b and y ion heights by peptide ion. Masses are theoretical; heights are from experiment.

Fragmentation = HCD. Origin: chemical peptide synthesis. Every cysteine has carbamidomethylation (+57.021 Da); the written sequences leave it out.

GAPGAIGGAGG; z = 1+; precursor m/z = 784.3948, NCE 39
129.066 | 0.030 <b2>
133.061 | 0.040 <y2>
204.098 | 0.030 <y3>
226.119 | 1.000 <b3>
261.119 | 0.020 <y4>
283.140 | 0.200 <b4>
318.141 | 0.050 <y5>
354.177 | 0.190 <b5>
431.225 | 0.040 <y6>
467.261 | 0.020 <b6>
524.283 | 0.030 <b7>
581.304 | 0.010 <b8>
656.336 | 0.070 <y9>

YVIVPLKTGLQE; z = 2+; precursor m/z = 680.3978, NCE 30
148.060 | 0.110 <y1>
263.139 | 0.720 <b2>
276.119 | 0.030 <y2>
376.223 | 0.520 <b3>
443.256 | 0.250 <y8^2+>
475.292 | 0.060 <b4>
492.790 | 0.010 <y9^2+>
547.272 | 0.040 <y5>
572.344 | 0.030 <b5>
675.367 | 0.080 <y6>
788.451 | 0.030 <y7>
885.504 | 1.000 <y8>
984.572 | 0.170 <y9>
1097.656 | 0.140 <y10>

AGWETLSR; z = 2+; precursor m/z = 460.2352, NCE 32
129.066 | 0.060 <b2>
175.119 | 0.070 <y1>
262.151 | 0.110 <y2>
315.145 | 0.100 <b3>
375.235 | 0.140 <y3>
396.206 | 0.040 <y6^2+>
444.188 | 0.030 <b4>
476.283 | 0.730 <y4>
605.325 | 1.000 <y5>
791.405 | 0.150 <y6>
848.426 | 0.180 <y7>

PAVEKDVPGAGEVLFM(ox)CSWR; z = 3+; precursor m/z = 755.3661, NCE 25
169.097 | 0.110 <b2>
175.119 | 0.100 <y1>
268.166 | 0.050 <b3>
361.198 | 0.090 <y2>
378.152 | 0.030 <y5^2+>
397.208 | 0.050 <b4>
448.230 | 0.110 <y3>
451.686 | 0.260 <y6^2+>
482.759 | 0.060 <b10^2+>
508.228 | 0.180 <y7^2+>
525.303 | 0.020 <b5>
557.762 | 0.090 <y8^2+>
575.791 | 1.000 <b12^2+>
608.261 | 0.250 <y4>
625.325 | 0.630 <b13^2+>
640.330 | 0.050 <b6>
650.794 | 0.010 <y10^2+>
681.867 | 0.180 <b14^2+>
739.398 | 0.370 <b7>
763.350 | 0.230 <y13^2+>
812.884 | 0.010 <y14^2+>
828.919 | 0.030 <b16^2+>
836.451 | 0.020 <b8>
893.473 | 0.030 <b9>
902.365 | 0.940 <y6>
934.445 | 0.010 <y16^2+>
952.450 | 0.080 <b18^2+>
964.510 | 0.090 <b10>
998.966 | 0.020 <y17^2+>
1015.449 | 0.660 <y7>
1021.531 | 0.070 <b11>
1048.501 | 0.050 <y18^2+>
1084.019 | 0.040 <y19^2+>
1114.517 | 0.160 <y8>
1150.574 | 0.280 <b12>
1243.560 | 0.030 <y9>
1249.642 | 0.140 <b13>
1300.581 | 0.060 <y10>
1362.726 | 0.070 <b14>
1428.640 | 0.010 <y12>
1525.693 | 0.030 <y13>